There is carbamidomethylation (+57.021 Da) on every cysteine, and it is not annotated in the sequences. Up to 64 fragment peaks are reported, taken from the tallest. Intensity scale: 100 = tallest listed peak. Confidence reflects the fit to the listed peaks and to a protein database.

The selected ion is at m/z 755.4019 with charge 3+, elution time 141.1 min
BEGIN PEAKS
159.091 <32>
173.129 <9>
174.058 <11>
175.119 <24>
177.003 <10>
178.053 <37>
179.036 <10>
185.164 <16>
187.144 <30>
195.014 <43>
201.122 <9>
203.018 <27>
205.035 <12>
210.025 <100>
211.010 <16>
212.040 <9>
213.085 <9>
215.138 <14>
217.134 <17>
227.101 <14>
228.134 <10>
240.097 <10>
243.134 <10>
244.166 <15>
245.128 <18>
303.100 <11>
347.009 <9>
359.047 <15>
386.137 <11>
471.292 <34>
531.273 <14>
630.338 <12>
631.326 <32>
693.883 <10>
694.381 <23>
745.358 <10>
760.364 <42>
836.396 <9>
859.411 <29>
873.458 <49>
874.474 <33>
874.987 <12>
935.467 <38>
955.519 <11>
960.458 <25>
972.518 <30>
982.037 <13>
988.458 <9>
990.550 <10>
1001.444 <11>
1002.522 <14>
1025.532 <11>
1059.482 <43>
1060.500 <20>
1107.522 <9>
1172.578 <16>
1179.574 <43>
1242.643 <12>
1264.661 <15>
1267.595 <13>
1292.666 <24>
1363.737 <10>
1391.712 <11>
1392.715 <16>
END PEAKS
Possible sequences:
1. [Acetyl]-METLYRVPFLVLECPNLK 0.99
PTMs: acetylation on the N-terminus
Elemental formula: C104H166N24O28S2
Monoisotopic mass: 2263.1745 Da
Precursor error: +4.1 ppm
Share of listed intensity explained: 29%
Order not shown by the fragments: T3-L4, Y5-R6, P8-F9, P15-K18
Labelled peaks: 174.058 -> b1 | 303.100 -> b2 | 386.137 -> b3-H2O | 471.292 -> y4 | 631.326 -> y5 | 760.364 -> y6 | 836.396 -> b6 | 873.458 -> y7 | 874.474 -> y14 2+ | 935.467 -> b7 | 972.518 -> y8 | 1179.574 -> b9 | 1292.666 -> b10

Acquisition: Species listed for the study: Homo sapiens and Mus musculus. The digestion used trypsin. Spectrometer: Q Exactive.